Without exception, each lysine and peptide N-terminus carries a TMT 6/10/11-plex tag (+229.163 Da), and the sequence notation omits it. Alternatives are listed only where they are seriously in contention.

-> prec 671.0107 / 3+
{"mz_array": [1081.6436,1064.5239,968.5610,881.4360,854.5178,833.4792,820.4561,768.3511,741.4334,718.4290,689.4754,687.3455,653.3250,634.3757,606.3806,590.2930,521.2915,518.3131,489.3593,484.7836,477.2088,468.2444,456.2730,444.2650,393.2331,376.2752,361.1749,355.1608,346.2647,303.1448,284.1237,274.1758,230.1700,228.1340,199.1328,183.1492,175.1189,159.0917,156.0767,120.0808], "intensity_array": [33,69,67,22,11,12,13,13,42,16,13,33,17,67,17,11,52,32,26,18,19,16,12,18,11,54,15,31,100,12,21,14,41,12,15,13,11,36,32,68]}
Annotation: 120.0808 -> imm. F, 156.0767 -> y1, 159.0917 -> imm. W, 230.1700 -> intact tag, 303.1448 -> y2, 393.2331 -> b1, 477.2088 -> y4, 521.2915 -> b2, 590.2930 -> y5, 606.3806 -> a3, 634.3757 -> b3, 687.3455 -> y6, 820.4561 -> b4, 1064.5239 -> b6
Top hit: YQIWEDLFPLSSFH
ID confidence: confident
Modified residues: only the fixed ones | Molecular formula: C95[13C]4H136N19[15N]O25 | Precursor mass error: +0.6 ppm | Intensity explained: 43% | Cleavages seen: 10 of 13 | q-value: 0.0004 | Source protein: Carboxylic ester hydrolase (GH05741, Q9Y141) | Organism: Drosophila melanogaster | Measured neutral mass: 2010.010 Da

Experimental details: The sample is from Drosophila melanogaster. Peptides were generated by digestion with trypsin. Note that the data were acquired on Orbitrap Fusion with HCD fragmentation.